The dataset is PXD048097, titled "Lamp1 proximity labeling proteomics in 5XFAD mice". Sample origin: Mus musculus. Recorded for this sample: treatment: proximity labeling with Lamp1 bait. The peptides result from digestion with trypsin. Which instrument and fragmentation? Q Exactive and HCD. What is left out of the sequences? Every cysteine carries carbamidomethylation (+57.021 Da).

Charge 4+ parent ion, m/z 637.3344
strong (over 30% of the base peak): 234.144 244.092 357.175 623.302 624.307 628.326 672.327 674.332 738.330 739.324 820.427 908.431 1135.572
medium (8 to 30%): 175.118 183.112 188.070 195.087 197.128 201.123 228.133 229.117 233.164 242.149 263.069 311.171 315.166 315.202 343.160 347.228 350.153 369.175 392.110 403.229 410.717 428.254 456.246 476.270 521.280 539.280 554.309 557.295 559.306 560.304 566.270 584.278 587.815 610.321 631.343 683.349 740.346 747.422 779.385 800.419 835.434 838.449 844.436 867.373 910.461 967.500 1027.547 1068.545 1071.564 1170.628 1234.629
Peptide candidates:
1) ATLNPVWNETFVFNLKPGDVER: 0.90
Formula: C117H176N30O34; Theoretical neutral mass: 2545.2965 Da; Mass error: +4.7 ppm; Matched intensity: 10%; Backbone bonds with an ion: 6 of 21; Species: Mus musculus; Observed mass: 2545.308 Da; Residues whose order the peaks leave open: A1-V12, N14-L15, P17-D19, V20-E21
Fragment ions: y6 (672.327); y1 (175.118); y7 (800.419); y10++ (587.815); y3 (403.229); y9 (1027.547)